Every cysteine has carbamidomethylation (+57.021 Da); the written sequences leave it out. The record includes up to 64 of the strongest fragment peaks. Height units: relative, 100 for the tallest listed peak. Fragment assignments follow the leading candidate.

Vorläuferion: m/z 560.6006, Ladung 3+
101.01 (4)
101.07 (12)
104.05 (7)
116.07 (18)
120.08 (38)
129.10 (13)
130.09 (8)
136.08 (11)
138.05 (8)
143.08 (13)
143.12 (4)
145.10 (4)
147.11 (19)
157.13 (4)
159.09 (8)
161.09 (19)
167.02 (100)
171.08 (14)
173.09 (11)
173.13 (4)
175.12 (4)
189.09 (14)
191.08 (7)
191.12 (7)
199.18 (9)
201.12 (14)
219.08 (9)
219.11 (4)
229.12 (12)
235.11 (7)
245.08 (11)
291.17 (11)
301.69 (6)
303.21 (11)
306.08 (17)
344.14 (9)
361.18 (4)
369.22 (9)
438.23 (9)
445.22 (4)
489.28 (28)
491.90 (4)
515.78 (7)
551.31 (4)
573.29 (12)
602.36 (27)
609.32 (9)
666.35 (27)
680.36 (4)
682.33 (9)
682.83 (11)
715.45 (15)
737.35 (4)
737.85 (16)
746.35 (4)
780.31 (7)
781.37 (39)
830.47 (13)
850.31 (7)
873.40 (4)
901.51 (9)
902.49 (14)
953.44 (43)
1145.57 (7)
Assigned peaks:
m/z 147.11: y(1)
m/z 303.21: y(2)
m/z 489.28: y(4)
m/z 602.36: y(5)
m/z 301.69: y(5)++
m/z 715.45: y(6)
m/z 830.47: y(7)
m/z 901.51: y(8)
m/z 515.78: y(9)++
m/z 1145.57: y(10)
m/z 573.29: y(10)++
m/z 682.33: y(12)++
m/z 746.35: y(13)++
m/z 189.09: b(2)
m/z 850.31: b(8)
m/z 129.10: y(1)-H2O
m/z 130.09: y(1)-NH3
m/z 737.35: y(13)-H2O++
m/z 737.85: y(13)-NH3++
m/z 171.08: b(2)-H2O
m/z 161.09: a(2)
m/z 101.07: imm(Q)
m/z 104.05: imm(M)
m/z 682.83: y(12)++ isotope
Peptide call: STQSMDEADILADRK
ID confidence: confident
PTMs: none; Chemical formula: C67H114N20O28S; Error: -1.9 ppm; Matched intensity: 36%; Source protein: ATP-binding cassette sub-family A member 6 (ABCA6, Q8N139); Residues: 669-683; Protein's organism: Homo sapiens; Order not fixed by the main ion series: S1-T2, S4-M5, A12-D13

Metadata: The sample derives from Homo sapiens. Sample conditions: method: Q Exactive, LC-MS/MS. Fragmentation was carried out by HCD.